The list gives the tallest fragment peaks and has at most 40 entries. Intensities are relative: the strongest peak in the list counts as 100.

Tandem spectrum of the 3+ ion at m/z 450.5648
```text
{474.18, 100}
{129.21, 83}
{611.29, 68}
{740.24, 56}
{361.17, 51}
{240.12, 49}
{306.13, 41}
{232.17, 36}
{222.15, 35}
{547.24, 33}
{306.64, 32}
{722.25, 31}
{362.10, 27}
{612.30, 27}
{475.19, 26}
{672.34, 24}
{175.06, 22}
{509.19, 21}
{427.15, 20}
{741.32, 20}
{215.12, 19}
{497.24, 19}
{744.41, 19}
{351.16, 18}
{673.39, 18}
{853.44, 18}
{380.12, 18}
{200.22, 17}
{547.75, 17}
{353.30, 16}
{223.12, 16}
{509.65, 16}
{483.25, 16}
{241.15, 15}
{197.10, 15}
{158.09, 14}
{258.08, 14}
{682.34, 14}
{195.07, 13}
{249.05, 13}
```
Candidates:
* (pyro)-QKQEIEHLEGR - 0.99
Modifications: cyclisation to pyroglutamate on the N-terminus | Chemical formula: C57H92N18O20 | Monoisotopic mass: 1348.6735 Da | Precursor error: -0.7 ppm | Explained intensity: 54% | Protein: Peptidase M14, carboxypeptidase A (Tery_2921, Q110I7) | Protein positions: 498-508 | Species: Trichodesmium erythraeum | Stretches of unproven order: Q1-K2, Q3-E4
Ions assigned: 158.09: y(1)-NH3; 175.06: y(1); 215.12: y(2)-NH3; 232.17: y(2); 240.12: b(2); 249.05: b(4)^2+; 306.64: y(5)^2+; 351.16: b(3)-NH3; 361.17: y(3); 427.15: y(7)^2+; 474.18: y(4); 475.19: y(4) 13C; 497.24: b(4); 611.29: y(5); 612.30: y(5) 13C; 740.24: y(6); 741.32: y(6) 13C; 853.44: y(7)

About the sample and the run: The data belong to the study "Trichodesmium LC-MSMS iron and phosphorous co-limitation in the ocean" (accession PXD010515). Organism(s): Trichodesmium erythraeum IMS101. Conditions of this sample: strain: IMS101. Digestion was done with trypsin. These spectra were measured on Orbitrap Fusion. Fragments were measured at unit resolution, so match them within 0.5 m/z.